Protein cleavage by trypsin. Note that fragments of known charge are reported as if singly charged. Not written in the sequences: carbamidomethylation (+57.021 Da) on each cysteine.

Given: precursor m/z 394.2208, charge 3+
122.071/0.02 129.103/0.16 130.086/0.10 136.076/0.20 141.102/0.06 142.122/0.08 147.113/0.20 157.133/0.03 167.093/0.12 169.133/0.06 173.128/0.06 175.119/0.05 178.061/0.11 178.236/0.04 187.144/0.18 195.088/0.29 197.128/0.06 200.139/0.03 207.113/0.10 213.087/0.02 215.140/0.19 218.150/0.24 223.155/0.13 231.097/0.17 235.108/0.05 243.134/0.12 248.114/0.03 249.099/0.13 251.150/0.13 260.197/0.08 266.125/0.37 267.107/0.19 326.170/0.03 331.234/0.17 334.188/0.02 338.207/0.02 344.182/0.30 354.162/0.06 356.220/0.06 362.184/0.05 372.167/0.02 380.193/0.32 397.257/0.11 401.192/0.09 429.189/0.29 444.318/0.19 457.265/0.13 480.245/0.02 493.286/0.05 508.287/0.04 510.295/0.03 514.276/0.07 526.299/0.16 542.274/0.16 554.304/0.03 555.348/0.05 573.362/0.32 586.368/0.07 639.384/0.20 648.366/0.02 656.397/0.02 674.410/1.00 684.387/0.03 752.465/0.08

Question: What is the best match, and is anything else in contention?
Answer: GHAYLLEHIK, high, 99%

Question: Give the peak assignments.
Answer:
| m/z | ion |
|---|---|
| 129.103 | y1-H2O |
| 130.086 | y1-NH3 |
| 136.076 | imm Y |
| 147.113 | y1 |
| 167.093 | a2 |
| 195.088 | b2 |
| 248.114 | b3-H2O |
| 260.197 | y2 |
| 266.125 | b3 |
| 338.207 | internal-LLE-H2O |
| 356.220 | internal-LLE |
| 362.184 | internal-LEH-H2O |
| 372.167 | internal-HAY |
| 380.193 | internal-LEH |
| 397.257 | y3 |
| 401.192 | a4 |
| 429.189 | b4 |
| 508.287 | y4-H2O |
| 514.276 | a5 |
| 526.299 | y4 |
| 542.274 | b5 |
| 639.384 | y5 |
| 752.465 | y6 |

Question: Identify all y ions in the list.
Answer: y1, y2, y3, y4, y5 and y6.

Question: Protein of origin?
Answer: Heat shock factor protein isoform X1 (LOC118272871, A0A9R0D9I8, Spodoptera frugiperda), residues 102 to 111 (other genes whose proteins hold it: 4).

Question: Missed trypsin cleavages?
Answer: None.